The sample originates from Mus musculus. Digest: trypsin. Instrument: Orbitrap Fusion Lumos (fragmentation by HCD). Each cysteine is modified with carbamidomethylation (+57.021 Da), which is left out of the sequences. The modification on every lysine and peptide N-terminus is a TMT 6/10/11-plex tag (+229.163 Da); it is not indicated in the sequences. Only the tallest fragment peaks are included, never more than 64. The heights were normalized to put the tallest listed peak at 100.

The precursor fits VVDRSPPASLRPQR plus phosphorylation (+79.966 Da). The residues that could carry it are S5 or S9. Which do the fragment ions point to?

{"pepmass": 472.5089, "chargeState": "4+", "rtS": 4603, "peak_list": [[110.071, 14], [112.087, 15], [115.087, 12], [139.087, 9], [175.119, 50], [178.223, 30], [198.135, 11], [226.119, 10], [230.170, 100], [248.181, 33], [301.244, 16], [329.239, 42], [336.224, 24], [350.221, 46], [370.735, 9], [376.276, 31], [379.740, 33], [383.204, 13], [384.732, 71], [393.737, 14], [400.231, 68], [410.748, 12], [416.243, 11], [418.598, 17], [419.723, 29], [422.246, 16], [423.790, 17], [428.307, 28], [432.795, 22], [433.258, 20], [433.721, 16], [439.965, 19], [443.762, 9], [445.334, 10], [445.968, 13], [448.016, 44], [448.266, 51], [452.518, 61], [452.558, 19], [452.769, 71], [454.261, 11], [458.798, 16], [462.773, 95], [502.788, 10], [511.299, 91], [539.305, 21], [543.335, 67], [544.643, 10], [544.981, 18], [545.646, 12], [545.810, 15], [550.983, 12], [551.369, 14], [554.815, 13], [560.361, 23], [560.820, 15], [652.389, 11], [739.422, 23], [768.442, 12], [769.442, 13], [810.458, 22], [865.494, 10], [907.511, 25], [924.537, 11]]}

The site is S5, that is, VVDRS(+79.97)PPASLRPQR. S5 fits b5++ at 433.721, y8++ at 462.773 and y9++ at 511.299; the alternative, S9, fails to.

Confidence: secure, 99%
Marked peaks:
* 112.09 = immonium R-NH3
* 175.12 = y1
* 226.12 = internal PQ
* 230.17 = intact tag
* 301.24 = a1
* 329.24 = b1
* 350.22 = b4++
* 383.20 = y3-NH3
* 384.73 = b5-H3PO4++
* 400.23 = y3
* 428.31 = b2
* 433.26 = b6-H3PO4++
* 433.72 = b5++
* 448.02 = parent-H3PO4++++
* 448.27 = parent-H3PO4++++ iso1
* 454.26 = y8-NH3++
* 462.77 = y8++
* 502.79 = y9-NH3++
* 511.30 = y9++
* 539.31 = y4-NH3
* 543.34 = b3
* 545.81 = y10-H3PO4++
* 560.82 = b9-H3PO4++
* 652.39 = y5-NH3
* 739.42 = y6-NH3
* 810.46 = y7-NH3
* 907.51 = y8-NH3
* 924.54 = y8